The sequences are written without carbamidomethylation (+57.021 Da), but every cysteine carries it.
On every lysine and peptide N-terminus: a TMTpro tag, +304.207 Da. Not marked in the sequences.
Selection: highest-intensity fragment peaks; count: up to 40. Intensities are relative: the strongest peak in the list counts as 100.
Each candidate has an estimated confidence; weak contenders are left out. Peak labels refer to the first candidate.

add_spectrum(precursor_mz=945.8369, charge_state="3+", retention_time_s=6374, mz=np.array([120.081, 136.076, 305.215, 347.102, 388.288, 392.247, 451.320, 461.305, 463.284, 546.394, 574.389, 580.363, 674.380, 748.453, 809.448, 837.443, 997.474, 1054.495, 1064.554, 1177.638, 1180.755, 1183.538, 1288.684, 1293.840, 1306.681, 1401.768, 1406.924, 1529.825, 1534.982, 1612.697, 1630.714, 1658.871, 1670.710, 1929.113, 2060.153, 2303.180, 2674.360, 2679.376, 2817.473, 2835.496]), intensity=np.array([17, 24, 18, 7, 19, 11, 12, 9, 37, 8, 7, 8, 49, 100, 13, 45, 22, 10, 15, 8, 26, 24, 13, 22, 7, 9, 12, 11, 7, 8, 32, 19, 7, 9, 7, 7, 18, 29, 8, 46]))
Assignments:
  1064.554 y8
  1177.638 y9 +I
  1306.681 y10 +E
  2303.180 y20
  1288.684 b10
  1401.768 b11 +L
  1529.825 b12 +Q
  1658.871 b13 +E
  2835.496 prec
  120.081 imm(F)
  305.215 tag ion
Candidate: LDRDPASGTALQEISFWLNLER
Assignment confidence: 0.90
Could also be: none found
Modifications: only the fixed ones
Molecular formula: C120[13C]7H200N32[15N]2O39
Matched intensity: 22%
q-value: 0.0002
Measured neutral mass: 2834.489 Da
Residues the ladder does not order: L1-D2, R3-A10, S15-R22

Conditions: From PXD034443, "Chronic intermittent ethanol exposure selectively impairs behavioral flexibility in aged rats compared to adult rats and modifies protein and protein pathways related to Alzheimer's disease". Source organism: Rattus norvegicus. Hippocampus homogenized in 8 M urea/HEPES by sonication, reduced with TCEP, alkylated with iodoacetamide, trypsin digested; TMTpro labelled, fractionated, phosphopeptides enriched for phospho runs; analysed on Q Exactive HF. Sample details: material: hippocampus; time: young adult (8 weeks old at start); tmt mix: ethanol gavage and water gavage rats; fraction: 7. Cleaved with trypsin. The instrument used was Q Exactive HF.